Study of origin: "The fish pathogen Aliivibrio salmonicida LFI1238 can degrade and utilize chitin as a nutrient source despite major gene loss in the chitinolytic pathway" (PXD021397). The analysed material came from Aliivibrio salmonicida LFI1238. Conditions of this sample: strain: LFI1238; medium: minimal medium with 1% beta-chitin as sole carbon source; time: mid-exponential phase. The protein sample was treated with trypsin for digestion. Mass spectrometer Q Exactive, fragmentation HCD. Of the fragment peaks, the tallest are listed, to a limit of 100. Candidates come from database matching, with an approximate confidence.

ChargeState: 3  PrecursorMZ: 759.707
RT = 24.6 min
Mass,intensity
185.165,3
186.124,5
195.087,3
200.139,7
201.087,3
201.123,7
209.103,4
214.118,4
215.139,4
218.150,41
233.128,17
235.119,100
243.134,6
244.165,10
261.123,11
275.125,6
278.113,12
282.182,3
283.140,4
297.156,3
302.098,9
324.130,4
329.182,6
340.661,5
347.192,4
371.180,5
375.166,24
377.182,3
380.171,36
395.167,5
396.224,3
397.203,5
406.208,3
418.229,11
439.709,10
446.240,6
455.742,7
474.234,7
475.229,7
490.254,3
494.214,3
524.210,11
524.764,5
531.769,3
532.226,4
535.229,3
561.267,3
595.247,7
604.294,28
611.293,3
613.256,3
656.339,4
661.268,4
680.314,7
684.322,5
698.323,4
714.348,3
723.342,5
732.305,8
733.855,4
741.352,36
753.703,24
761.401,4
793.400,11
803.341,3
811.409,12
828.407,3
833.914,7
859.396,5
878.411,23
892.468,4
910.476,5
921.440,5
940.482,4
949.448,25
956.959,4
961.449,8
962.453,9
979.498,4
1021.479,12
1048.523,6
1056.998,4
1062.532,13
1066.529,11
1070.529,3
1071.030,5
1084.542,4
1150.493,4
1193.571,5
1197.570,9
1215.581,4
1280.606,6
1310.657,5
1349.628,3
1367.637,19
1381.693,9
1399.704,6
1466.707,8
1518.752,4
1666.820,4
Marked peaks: b2 235.119, y2 218.150, b3-H2O 380.171, y7 741.352, y6 604.294, y9 949.448, int. PYN 375.166, precursor-H2O^3 753.703, y8 878.411, y13 1367.637, int. PY-CO 233.128, y10 1062.532, int. YN 278.113, b19-H2O^2 1021.479, b7 811.409, b10-H2O 1066.529, y4 418.229, int. PY 261.123, b7-H2O 793.400, y8^2 439.709, b13-H2O 1381.693, b11-H2O 1197.570, y14 1466.707, int. PYNV 474.234, y16^2 833.914, b8^2 455.742, y2-H2O 200.139, y2-NH3 201.123, b6-H2O 680.314, y9^2 475.229, y12 1280.606, int. HH 275.125, y3-H2O 329.182, b13 1399.704, b6-H2O^2 340.661, y20^2+i 1071.030, b7-H2O^2 397.203, b17-H2O^2 921.440, int. HGEA 395.167, y11 1193.571, y13^2 684.322, y7-H2O 723.342, y7^2 371.180, int. NV-CO 186.124, b8 910.476, b12-H2O 1310.657, b8-H2O 892.468, int. AH 209.103, int. NV 214.118, b6 698.323, y16 1666.820, int. HGE 324.130, b11 1215.581, b9-H2O 979.498, b18-H2O^2 956.959, b10 1084.542, y3 347.192, y14^2 733.855, b20-H2O^2 1056.998, b14-H2O 1518.752, int. PYNVS 561.267, b9-H2O^2 490.254, y20^2 1070.529, b15-H2O^2 828.407, y10^2 531.769, int. YNV 377.182, y13-H2O 1349.628, int. HG 195.087, b4-H2O 494.214, b7^2 406.208, b5 611.293, int. EA 201.087
Top candidate: HPYNVSLVSSMIAHHGEAEAK
P(correct): 99%
Monoisotopic mass: 2276.1008 Da | Explained intensity: 83% | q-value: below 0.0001 | Protein match: Iron(III) ABC transporter, periplasmic iron-compound-binding protein (fbpA, B6EL20) | Position in protein: 161-181 | Protein's organism: Aliivibrio salmonicida | Observed mass: 2276.099 Da | Order not shown by the fragments: Y3-V5, G16-E17, A20-K21